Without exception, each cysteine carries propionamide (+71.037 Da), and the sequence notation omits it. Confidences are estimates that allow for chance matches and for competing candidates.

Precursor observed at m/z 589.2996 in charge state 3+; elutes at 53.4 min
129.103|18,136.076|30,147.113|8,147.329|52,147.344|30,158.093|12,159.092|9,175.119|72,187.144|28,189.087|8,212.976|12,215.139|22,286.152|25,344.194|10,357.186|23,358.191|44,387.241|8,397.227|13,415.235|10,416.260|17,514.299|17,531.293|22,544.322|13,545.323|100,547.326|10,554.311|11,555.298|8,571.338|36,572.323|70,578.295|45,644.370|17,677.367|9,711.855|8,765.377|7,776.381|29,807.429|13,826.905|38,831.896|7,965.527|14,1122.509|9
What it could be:
1) LTEDRGTWYLDQIR	near certain, 99%
Modified residues: none
Formula: C78H120N22O25
Monoisotopic mass: 1764.8795 Da
Precursor mass error: -1.4 ppm
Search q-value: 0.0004
Protein: Arylamine N-acetyltransferase 1 (NAT1, Q1JPA6)
Location: 152-165
Organism: Bos taurus
Fragment assignments: y1 (175.12); y13(2+) (826.91); imm(Y) (136.08); y12(2+) (776.38); a2 (187.14); b2 (215.14); y4 (531.29); y3 (416.26); y5 (644.37); y6 (807.43); y1-17 (158.09); b9 (1122.51); imm(W) (159.09); y11(2+) (711.86)

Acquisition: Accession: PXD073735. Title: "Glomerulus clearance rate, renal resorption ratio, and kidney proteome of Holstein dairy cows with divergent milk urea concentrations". Sample from Bos taurus. Sample conditions: strain: German Holstein; material: kidney cortex and medulla; medium: total mixed ration, 15% crude protein. The protease used was trypsin. Tandem mass spectra were obtained on Q Exactive HF.